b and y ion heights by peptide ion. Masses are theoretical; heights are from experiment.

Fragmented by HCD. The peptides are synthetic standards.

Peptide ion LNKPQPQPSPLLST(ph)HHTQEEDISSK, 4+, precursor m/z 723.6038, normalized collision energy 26
147.113, 3 = y1; 228.134, 9 = b2; 234.145, 2 = y2; 321.177, 3 = y3; 339.700, 5 = b6^2; 356.229, 3 = b3; 403.730, 31 = b7^2; 434.261, 7 = y4; 452.256, 6 = b8^2; 495.772, 17 = b9^2;
581.341, 18 = b5; 634.626, 41 = y16^3; 655.802, 5 = y11^2; 695.988, 31 = y18^3; 771.025, 11 = y20^3; 789.825, 8 = y13^2; 806.452, 29 = b7; 846.062, 15 = y22^3; 846.367, 31 = y14^2; 888.760, 11 = y23^3;
926.775, 10 = y24^3; 951.436, 100 = y16^2; 990.537, 10 = b9; 1036.479, 3 = y9; 1043.478, 66 = y18^2; 1156.034, 7 = y20^2; 1173.538, 4 = y10

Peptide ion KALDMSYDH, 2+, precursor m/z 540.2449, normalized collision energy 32
156.077, 100 = y1; 200.139, 15 = b2; 271.104, 43 = y2; 313.223, 14 = b3; 428.250, 15 = b4; 434.167, 15 = y3; 521.199, 22 = y4; 559.291, 5 = b5; 646.323, 5 = b6; 652.240, 29 = y5;
767.266, 34 = y6; 809.386, 5 = b7; 880.351, 42 = y7; 924.413, 20 = b8; 951.388, 47 = y8

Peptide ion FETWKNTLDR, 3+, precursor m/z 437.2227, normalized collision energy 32
175.119, 42 = y1; 277.118, 26 = b2; 290.146, 21 = y2; 373.711, 26 = y6^2; 378.166, 5 = b3; 403.230, 23 = y3; 466.751, 17 = y7^2; 504.278, 41 = y4; 517.275, 24 = y8^2; 581.796, 11 = y9^2;
618.321, 100 = y5; 746.416, 75 = y6; 932.495, 9 = y7